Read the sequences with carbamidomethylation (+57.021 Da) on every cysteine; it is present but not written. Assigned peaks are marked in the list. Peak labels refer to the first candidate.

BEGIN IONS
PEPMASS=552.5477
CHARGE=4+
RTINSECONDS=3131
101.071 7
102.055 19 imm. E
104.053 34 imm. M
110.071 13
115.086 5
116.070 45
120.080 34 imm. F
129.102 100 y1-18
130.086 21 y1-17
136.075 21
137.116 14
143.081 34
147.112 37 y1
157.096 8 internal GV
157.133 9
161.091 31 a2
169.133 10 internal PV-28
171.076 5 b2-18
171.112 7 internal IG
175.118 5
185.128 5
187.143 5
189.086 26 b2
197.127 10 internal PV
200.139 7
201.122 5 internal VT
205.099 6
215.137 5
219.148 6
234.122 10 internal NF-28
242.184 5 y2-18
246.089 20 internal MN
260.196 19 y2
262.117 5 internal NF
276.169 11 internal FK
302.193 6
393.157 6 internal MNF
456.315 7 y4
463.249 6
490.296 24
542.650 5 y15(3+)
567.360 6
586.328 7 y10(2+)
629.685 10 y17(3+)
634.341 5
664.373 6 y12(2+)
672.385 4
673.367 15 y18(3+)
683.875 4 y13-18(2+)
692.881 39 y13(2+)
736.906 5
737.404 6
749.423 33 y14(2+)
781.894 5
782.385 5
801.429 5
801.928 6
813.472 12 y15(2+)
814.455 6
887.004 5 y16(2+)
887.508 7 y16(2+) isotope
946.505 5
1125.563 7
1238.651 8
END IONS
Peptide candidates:
* STMNFKIGGVTERMPTPVIK selected as M+1 [high]
PTMs: none
Molecular formula: C97H164N26O28S2
Monoisotopic mass: 2205.1650 Da
Bonds covered: 11 of 19
From protein: Fumarate hydratase, mitochondrial (FH, P07954)
Protein's organism: Homo sapiens

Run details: The sample was sourced from Homo sapiens. The proteins had been digested by trypsin. These are HCD spectra.